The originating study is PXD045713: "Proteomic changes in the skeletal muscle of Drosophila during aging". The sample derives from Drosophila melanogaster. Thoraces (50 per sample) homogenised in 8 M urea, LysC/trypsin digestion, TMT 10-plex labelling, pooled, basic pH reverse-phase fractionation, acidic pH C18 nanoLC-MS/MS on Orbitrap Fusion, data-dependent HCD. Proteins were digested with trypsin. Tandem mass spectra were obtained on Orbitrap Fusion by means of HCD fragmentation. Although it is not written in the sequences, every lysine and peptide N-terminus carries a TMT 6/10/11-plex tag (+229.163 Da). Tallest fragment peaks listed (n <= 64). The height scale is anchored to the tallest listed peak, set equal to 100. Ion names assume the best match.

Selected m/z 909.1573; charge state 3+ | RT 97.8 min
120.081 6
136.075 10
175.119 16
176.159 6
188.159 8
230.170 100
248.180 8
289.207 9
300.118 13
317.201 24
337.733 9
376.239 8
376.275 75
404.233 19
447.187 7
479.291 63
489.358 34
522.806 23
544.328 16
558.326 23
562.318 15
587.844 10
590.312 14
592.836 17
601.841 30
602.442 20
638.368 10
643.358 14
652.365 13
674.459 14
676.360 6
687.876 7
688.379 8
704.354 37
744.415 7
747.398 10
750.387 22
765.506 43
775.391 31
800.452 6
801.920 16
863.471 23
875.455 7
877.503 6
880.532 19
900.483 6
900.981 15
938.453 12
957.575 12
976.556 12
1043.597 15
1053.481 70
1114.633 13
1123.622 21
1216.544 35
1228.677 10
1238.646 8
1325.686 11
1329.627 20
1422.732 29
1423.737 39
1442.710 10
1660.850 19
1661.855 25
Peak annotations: [(120.081, "imm F"), (175.119, "y1"), (230.170, "whole tag"), (289.207, "a1"), (300.118, "int. PSD"), (317.201, "b1"), (337.733, "b2^2+"), (447.187, "int. PSDF"), (479.291, "b5^2+"), (522.806, "b6^2+"), (558.326, "b7^2+"), (562.318, "y9^2+"), (592.836, "b8-H2O^2+"), (601.841, "b8^2+"), (643.358, "b9-H2O^2+"), (652.365, "b9^2+"), (674.459, "b2"), (750.387, "y6"), (801.920, "b12^2+"), (863.471, "y7"), (875.455, "b13^2+"), (957.575, "b5"), (976.556, "y8"), (1123.622, "y9"), (1238.646, "y10"), (1325.686, "y11"), (1422.732, "y12"), (1423.737, "y12 M+1")]
Candidate peptides:
- SKPADSASTPSDFLLNNFTVR, very strong, 99%
Chemical formula: C115[13C]8H195N29[15N]2O38
Error: +0.5 ppm
Share of listed intensity explained: 47%
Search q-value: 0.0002
Stretches of unproven order: P3-D5, N16-V20